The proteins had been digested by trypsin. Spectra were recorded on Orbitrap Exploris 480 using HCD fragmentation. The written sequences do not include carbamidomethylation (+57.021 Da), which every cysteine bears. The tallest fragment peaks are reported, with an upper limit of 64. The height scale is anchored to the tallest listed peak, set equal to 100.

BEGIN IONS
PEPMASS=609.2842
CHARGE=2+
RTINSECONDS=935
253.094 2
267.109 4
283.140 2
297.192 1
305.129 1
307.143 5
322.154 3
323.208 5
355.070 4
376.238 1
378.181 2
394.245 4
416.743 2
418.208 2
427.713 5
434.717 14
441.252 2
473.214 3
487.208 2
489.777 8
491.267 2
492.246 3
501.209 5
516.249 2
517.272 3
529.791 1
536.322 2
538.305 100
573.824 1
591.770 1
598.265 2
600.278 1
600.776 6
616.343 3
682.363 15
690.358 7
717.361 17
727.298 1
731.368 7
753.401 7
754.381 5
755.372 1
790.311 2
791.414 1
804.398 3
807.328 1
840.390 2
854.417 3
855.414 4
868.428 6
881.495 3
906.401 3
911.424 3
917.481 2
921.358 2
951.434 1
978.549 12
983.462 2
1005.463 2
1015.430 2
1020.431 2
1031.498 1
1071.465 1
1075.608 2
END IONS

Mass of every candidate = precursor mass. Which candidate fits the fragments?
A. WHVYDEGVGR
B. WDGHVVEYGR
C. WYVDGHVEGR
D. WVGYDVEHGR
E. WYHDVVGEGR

Answer E: WYHDVVGEGR.

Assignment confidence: strong, 90%
Ion assignments: 322.154 = a2 | 418.208 = y4 | 434.717 = y8^2 | 487.208 = b3 | 516.249 = y9^2 | 517.272 = y5 | 600.278 = precursor-H2O^2 | 600.776 = precursor-NH3^2 | 616.343 = y6 | 731.368 = y7 | 868.428 = y8 | 1031.498 = y9